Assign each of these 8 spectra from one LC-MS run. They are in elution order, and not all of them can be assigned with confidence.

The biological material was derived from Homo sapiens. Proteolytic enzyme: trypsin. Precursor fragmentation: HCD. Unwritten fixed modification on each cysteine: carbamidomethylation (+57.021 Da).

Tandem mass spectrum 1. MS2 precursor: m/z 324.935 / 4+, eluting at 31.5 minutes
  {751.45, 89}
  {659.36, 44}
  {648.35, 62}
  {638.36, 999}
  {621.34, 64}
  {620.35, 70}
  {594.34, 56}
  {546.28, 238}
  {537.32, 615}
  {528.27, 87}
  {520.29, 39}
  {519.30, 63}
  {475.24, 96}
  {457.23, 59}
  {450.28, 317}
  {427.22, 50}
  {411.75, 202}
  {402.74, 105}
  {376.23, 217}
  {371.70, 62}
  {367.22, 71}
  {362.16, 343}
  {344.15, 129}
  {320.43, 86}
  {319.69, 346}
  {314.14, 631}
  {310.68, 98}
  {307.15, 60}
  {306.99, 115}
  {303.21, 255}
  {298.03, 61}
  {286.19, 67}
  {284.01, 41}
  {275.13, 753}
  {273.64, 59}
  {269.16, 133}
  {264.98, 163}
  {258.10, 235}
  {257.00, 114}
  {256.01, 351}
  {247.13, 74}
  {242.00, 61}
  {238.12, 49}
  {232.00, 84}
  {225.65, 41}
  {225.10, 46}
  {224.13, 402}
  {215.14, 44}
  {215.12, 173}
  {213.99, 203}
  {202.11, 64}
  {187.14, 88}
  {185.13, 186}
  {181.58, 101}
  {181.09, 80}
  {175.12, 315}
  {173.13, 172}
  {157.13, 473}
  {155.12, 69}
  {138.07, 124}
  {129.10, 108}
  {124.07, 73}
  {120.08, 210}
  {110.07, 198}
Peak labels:
y1 +R 175.12
y2 +K 303.21
y3 +F 450.28
y3²⁺ 225.65
y4 +S 537.32
y4²⁺ 269.16
y5 +T 638.36
y5²⁺ 319.69
y6 +L 751.45
y6²⁺ 376.23
y7²⁺ +A 411.75
b2 +HH 275.13
b2²⁺ 138.07
b3 +S 362.16
b3²⁺ 181.58
b4 +L 475.24
b4²⁺ 238.12
b5 +A 546.28
b5²⁺ 273.64
b6 +L 659.36
y2-NH3 286.19
y4-H2O 519.30
y5-H2O 620.35
y5-H2O²⁺ 310.68
y6-H2O²⁺ 367.22
y7-H2O²⁺ 402.74
b3-H2O 344.15
b4-H2O 457.23
b5-H2O 528.27
b7-H2O²⁺ 371.70
a2 247.13
precursor-H2O⁴⁺ 320.43
internal LA-CO 157.13
internal LA 185.13
internal LT-CO 187.14
internal LT 215.14
internal HS 225.10
imm H 110.07
imm F 120.08
Call: HHSLALTSFKR
Reliability: 99%
Order not shown by the fragments: none

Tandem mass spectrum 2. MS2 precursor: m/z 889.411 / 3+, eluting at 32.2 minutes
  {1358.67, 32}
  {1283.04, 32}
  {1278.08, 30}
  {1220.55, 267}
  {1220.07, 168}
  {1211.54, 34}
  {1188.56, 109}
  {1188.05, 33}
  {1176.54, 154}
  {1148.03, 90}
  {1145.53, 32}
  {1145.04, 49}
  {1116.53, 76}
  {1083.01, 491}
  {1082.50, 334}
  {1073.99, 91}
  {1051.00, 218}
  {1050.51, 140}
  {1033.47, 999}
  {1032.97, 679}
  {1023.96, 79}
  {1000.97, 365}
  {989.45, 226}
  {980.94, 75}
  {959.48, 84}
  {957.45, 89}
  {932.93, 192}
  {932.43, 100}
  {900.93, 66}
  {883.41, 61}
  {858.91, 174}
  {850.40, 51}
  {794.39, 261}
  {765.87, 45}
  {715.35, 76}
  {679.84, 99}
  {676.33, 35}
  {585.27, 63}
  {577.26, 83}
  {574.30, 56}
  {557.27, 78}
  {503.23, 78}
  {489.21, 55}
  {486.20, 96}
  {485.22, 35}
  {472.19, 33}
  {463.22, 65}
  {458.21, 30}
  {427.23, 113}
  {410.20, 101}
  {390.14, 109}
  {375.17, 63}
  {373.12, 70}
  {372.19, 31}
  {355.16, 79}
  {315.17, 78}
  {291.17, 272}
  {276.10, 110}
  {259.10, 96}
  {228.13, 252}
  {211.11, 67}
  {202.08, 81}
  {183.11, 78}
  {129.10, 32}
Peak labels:
y3 +SGK 291.17
y5 +GD 463.22
y6 +N 577.26
y7 +V 676.33
y10 +PSV 959.48
y14 1358.67
y14²⁺ 679.84
y15²⁺ +A 715.35
y16²⁺ +T 765.87
y17²⁺ +G 794.39
y18²⁺ +E 858.91
y19²⁺ +M[Oxidation] 932.43
y20²⁺ +N 989.45
y21²⁺ +S 1032.97
y22²⁺ +V 1082.50
y23²⁺ +M 1148.03
y24²⁺ +G 1176.54
b2 +LN 228.13
b3 +S 315.17
b4 +G 372.19
b5 +M 503.23
y1-H2O 129.10
y18-NH3²⁺ 850.40
y20-CH4SO²⁺ 957.45
y20-NH3²⁺ 980.94
y21-CH4SO²⁺ 1000.97
y21-H2O²⁺ 1023.96
y22-CH4SO²⁺ 1050.51
y22-NH3²⁺ 1073.99
y25-NH3²⁺ 1211.54
b2-NH3 211.11
b4-NH3 355.16
b5-H2O 485.22
b5-NH3 486.20
b6-NH3 585.27
precursor-H2O³⁺ 883.41
internal NS 202.08
internal NSG 259.10
internal SGM 276.10
internal SGMV 375.17
internal NSGM 390.14
y19²⁺+i 932.93
y21²⁺+i 1033.47
y22-CH4SO²⁺+i 1051.00
y22²⁺+i 1083.01
Call: LNSGMVSNM[Oxidation]EGTAGGERPSVVNGDSGK
Reliability: 98%
Order not shown by the fragments: L1-N2, G14-R17, P18-V20, G23-D24, S25-K27

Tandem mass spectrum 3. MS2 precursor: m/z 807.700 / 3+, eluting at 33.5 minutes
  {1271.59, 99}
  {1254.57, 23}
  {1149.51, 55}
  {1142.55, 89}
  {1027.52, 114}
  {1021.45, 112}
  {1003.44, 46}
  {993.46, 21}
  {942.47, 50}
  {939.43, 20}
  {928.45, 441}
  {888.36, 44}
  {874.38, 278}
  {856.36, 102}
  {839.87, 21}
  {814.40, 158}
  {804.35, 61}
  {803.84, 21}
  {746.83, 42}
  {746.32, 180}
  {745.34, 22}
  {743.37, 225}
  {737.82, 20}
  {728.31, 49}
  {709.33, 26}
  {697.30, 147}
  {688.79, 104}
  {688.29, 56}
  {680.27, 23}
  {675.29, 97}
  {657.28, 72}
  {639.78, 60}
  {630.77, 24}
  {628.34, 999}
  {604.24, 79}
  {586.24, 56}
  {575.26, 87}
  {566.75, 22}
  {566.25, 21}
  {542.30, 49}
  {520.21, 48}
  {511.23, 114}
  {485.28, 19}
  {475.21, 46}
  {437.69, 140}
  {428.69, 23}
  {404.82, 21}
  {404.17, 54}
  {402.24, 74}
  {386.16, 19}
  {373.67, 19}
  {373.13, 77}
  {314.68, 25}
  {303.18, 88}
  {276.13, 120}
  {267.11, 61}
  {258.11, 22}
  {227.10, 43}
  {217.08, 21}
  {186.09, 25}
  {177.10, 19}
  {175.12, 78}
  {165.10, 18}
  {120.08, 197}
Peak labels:
y1 +R 175.12
y2 +Q 303.18
y3 +V 402.24
y5 +PE 628.34
y5²⁺ 314.68
y6 +D 743.37
y7 +A 814.40
y8 +N 928.45
y9 +V 1027.52
y10 +D 1142.55
y11 +E 1271.59
b2 +EH 267.11
b3 +H 404.17
b4 +A 475.21
b5 +E 604.24
b6 +A 675.29
b7 +A 746.32
b7²⁺ 373.67
b8 +Q 874.38
b8²⁺ 437.69
b9 +F 1021.45
b9²⁺ 511.23
b10 +Q 1149.51
b10²⁺ 575.26
b11²⁺ +E 639.78
b12²⁺ +D 697.30
b13²⁺ +V 746.83
b14²⁺ +N 803.84
y11-NH3 1254.57
b3-H2O 386.16
b5-H2O 586.24
b6-H2O 657.28
b7-H2O 728.31
b8-H2O 856.36
b8-H2O²⁺ 428.69
b9-H2O 1003.44
b10-H2O²⁺ 566.25
b10-NH3²⁺ 566.75
b11-H2O²⁺ 630.77
b12-H2O²⁺ 688.29
b12-NH3²⁺ 688.79
b13-H2O²⁺ 737.82
b16-NH3²⁺ 888.36
a9 993.46
internal NA 186.09
internal PE 227.10
internal QE 258.11
internal QF 276.13
internal QED 373.13
internal FQED 520.21
imm F 120.08
b14²⁺+i 804.35
Call: EHHAEAAQFQEDVNADPEVQR at M+1
Reliability: 90%
Order not shown by the fragments: E1-H2, P17-E18

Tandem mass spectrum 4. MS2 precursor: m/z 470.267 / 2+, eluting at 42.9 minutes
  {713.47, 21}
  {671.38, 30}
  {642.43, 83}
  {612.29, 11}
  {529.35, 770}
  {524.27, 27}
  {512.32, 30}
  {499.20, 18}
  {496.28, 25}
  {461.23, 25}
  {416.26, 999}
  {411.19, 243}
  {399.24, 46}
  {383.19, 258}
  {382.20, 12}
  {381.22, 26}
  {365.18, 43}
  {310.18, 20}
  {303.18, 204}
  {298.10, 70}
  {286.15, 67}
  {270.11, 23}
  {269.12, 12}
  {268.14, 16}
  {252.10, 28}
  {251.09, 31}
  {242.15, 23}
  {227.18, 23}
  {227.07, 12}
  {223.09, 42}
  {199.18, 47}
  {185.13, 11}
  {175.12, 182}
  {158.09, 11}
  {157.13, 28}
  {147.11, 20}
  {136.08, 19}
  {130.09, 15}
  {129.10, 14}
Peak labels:
y1 +R 175.12
y2 +Q 303.18
y3 +L 416.26
y4 +I 529.35
y5 +L 642.43
y6 +A 713.47
b2 +[Gln->pyro-Glu]-QD 227.07
b3 +A 298.10
b4 +L 411.19
b5 +I 524.27
y1-NH3 158.09
y2-NH3 286.15
y3-NH3 399.24
y4-NH3 512.32
a3 270.11
a4 383.19
a5 496.28
internal AL-CO 157.13
internal AL 185.13
internal LI-CO 199.18
internal LI 227.18
internal LQ 242.15
Call: [Gln->pyro-Glu]-QDALILQR
Reliability: 99%
Order not shown by the fragments: Q1-D2

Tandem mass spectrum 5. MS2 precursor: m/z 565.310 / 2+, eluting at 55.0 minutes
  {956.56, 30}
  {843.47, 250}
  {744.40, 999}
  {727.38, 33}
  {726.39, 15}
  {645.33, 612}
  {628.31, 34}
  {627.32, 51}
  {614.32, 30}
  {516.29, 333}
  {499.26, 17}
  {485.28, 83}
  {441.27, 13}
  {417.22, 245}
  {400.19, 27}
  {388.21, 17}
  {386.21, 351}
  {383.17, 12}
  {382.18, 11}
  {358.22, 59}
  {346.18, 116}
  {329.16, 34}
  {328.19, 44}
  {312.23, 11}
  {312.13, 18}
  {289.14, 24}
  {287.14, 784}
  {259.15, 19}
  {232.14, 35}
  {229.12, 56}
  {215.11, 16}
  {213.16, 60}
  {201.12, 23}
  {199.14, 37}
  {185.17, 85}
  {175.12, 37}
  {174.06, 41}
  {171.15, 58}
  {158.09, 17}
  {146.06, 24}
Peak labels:
y1 +R 175.12
y2 +G 232.14
y3 +N 346.18
y4 +A 417.22
y5 +V 516.29
y6 +E 645.33
y7 +V 744.40
y8 +V 843.47
y9 +L 956.56
b1 +[Acetyl]-M 174.06
b2 +L 287.14
b3 +V 386.21
b4 +V 485.28
b5 +E 614.32
y1-NH3 158.09
y2-NH3 215.11
y3-NH3 329.16
y4-NH3 400.19
y5-NH3 499.26
y6-H2O 627.32
y7-H2O 726.39
y7-NH3 727.38
a1 146.06
a2 259.15
a3 358.22
internal VV-CO 171.15
internal LV-CO 185.17
internal VV 199.14
internal VE-CO 201.12
internal LV 213.16
internal VE 229.12
internal LVV 312.23
internal VVE 328.19
internal LVVE 441.27
Call: [Acetyl]-MLVVEVANGR
Reliability: 90%
Order not shown by the fragments: none

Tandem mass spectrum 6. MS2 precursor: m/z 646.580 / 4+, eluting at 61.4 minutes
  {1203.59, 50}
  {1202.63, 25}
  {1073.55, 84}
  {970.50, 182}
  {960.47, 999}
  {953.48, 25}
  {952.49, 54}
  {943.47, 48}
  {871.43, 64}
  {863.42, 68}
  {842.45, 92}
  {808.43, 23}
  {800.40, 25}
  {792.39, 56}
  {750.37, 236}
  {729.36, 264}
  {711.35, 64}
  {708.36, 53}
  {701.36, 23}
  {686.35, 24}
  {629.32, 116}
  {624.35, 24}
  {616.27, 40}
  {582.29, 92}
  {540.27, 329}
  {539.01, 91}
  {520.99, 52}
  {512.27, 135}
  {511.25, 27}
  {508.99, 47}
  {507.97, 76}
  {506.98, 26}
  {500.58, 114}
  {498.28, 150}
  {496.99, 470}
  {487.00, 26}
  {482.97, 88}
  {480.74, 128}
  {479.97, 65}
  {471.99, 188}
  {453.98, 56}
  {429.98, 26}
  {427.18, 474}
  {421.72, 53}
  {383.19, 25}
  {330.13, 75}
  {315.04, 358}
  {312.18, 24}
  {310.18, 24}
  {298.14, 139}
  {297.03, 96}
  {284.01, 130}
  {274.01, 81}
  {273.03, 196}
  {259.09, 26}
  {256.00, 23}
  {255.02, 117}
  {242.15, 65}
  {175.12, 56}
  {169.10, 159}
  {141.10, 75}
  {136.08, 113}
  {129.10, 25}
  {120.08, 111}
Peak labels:
y1 +R 175.12
y2 +H 312.18
y4 +SV 498.28
y5 +M 629.32
y6 +Y 792.39
y7 +A 863.42
y8 +P 960.47
y8²⁺ 480.74
y9 +I 1073.55
y13²⁺ 750.37
y13³⁺ 500.58
b4 383.19
b6 +GA 511.25
b7 +A 582.29
b8 +F 729.36
b9 +L 842.45
b10 +Q 970.50
b8-H2O 711.35
b10-H2O 952.49
b10-NH3 953.48
a8 701.36
internal PA-CO 141.10
internal PA 169.10
internal LQ 242.15
internal EE 259.09
internal PAE 298.14
internal AEE 330.13
internal PAEE 427.18
internal PAEEI 540.27
imm F 120.08
imm Y 136.08
Call: LGPDGAAFLQIPAEEIPAYMSVHR at M+1
Reliability: 55%
Other candidates: LGPDGAAFLQ[Deamidated]IPAEEIPAYMSVHR (35%)
A deamidated peptide is hard to tell from a heavier isotope of the unmodified one.

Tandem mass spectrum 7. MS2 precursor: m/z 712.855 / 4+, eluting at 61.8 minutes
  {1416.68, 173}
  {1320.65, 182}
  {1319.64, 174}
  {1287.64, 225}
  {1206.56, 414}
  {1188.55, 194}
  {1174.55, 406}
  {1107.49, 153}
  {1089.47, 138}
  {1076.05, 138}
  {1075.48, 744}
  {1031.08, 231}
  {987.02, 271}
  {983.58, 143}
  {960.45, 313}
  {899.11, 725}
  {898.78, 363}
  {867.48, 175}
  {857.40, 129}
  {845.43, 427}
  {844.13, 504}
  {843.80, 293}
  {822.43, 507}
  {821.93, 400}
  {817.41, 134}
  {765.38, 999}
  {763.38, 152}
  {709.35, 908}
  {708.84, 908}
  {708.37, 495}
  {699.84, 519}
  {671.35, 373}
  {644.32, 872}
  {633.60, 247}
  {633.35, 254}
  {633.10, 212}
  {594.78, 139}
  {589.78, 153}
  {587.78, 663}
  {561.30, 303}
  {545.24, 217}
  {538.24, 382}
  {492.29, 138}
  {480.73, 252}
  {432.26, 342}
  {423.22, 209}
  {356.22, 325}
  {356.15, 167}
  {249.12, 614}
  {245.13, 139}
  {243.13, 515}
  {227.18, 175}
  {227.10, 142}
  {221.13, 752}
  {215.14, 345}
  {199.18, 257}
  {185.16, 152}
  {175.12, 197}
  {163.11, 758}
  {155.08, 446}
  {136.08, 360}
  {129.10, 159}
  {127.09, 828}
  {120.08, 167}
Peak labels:
y1 +R 175.12
y4 +GSL 432.26
y5 +E 561.30
y6 +F 708.37
y7 +H 845.43
y7²⁺ 423.22
y8 +D 960.45
y8²⁺ 480.73
y9 +D 1075.48
y9²⁺ 538.24
y10 +V 1174.55
y10²⁺ 587.78
y11 +L 1287.64
y11²⁺ 644.32
y12 +E 1416.68
y12²⁺ 708.84
y13²⁺ +I 765.38
y14²⁺ +I 821.93
y21³⁺ 817.41
y23³⁺ +PF 898.78
b2 +GP 155.08
b8 857.40
b10 +YS 1107.49
b11 +V 1206.56
b12 +I 1319.64
y12-H2O²⁺ 699.84
b10-H2O²⁺ 545.24
b11-H2O 1188.55
b11-H2O²⁺ 594.78
a2 127.09
internal II-CO 199.18
internal IE-CO 215.14
internal II 227.18
internal IE 243.13
internal PF 245.13
internal IIE 356.22
imm F 120.08
imm Y 136.08
y12²⁺+i 709.35
y14²⁺+i 822.43
y23³⁺+i 899.11
b12+i 1320.65
Call: GPPFYHASYSVIIELVDDHFEGSLR
Reliability: 99%
Order not shown by the fragments: G1-P2, P3-F4, Y5-S8, Y9-S10, G22-L24

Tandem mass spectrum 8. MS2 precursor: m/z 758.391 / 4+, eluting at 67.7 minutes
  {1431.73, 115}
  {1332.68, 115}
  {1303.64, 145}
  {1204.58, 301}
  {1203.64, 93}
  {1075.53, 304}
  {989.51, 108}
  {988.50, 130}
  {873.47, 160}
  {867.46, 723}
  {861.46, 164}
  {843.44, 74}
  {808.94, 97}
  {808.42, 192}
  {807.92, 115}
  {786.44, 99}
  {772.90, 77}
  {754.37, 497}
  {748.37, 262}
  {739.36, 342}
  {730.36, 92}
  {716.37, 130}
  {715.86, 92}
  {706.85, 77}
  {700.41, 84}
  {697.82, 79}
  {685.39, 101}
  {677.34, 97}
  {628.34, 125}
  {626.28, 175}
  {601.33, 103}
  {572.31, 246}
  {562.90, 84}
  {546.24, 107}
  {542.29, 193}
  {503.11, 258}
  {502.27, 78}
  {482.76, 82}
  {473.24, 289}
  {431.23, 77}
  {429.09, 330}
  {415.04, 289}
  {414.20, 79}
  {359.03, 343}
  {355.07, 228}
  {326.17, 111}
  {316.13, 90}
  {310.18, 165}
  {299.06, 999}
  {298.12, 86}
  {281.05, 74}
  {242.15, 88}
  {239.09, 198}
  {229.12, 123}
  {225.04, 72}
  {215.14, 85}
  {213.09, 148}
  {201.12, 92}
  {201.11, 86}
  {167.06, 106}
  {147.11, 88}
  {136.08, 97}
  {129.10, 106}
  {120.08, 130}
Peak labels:
y1 +K 147.11
y2 +Y 310.18
y3 +Y 473.24
y4 +V 572.31
y5 +I 685.39
y6 +T 786.44
y7 +S 873.47
y8 +D 988.50
y9 +S 1075.53
y10 +E 1204.58
y11 +V 1303.64
b5 542.29
b7 +PD 754.37
b8 +L 867.46
b9²⁺ +P 482.76
b13²⁺ 715.86
b15²⁺ +LA 807.92
y1-H2O 129.10
b13-H2O²⁺ 706.85
internal PMS-H2O 298.12
internal PMS 316.13
internal PDL 326.17
internal LQGD 414.20
internal PMSFTL 677.34
imm F 120.08
imm Y 136.08
b15²⁺+i 808.42
Call: KLQGDPDLPMSFTLAIVESDSTIVYYK
Reliability: 99%
Order not shown by the fragments: K1-D5, P6-D7, M10-T13, L14-A15